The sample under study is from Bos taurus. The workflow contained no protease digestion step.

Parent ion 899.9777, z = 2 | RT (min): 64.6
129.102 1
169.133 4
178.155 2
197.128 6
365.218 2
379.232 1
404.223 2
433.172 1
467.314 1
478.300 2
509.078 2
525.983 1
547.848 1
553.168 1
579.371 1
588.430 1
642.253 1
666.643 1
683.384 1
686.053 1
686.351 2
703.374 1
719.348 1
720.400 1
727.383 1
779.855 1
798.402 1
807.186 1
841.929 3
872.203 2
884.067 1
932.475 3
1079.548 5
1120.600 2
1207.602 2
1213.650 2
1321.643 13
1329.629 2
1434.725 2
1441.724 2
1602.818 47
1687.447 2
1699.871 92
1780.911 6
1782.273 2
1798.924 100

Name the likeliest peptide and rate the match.
VPPAINQFTQALDRQT (confidence 99%)

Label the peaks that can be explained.
169.133: a2 | 197.128: b2 | 365.218: b4 | 379.232: int(PPAI) | 404.223: y3 | 478.300: b5 | 686.351: y6-NH3 | 703.374: y6 | 720.400: b7 | 841.929: y15-NH3++ | 932.475: y8 | 1079.548: y9 | 1207.602: y10 | 1321.643: y11 | 1434.725: y12 | 1602.818: y14 | 1699.871: y15

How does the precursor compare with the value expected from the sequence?
From the calculated m/z, 899.9759, an error of +1.9 ppm follows.

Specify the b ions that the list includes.
b2, b4, b5 and b7.

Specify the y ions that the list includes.
y3, y6, y8, y9, y10, y11, y12, y14 and y15.

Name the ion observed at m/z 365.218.
Assignment for m/z 365.218: b4, i.e. the first 4 residues (VPPA), charge 1+.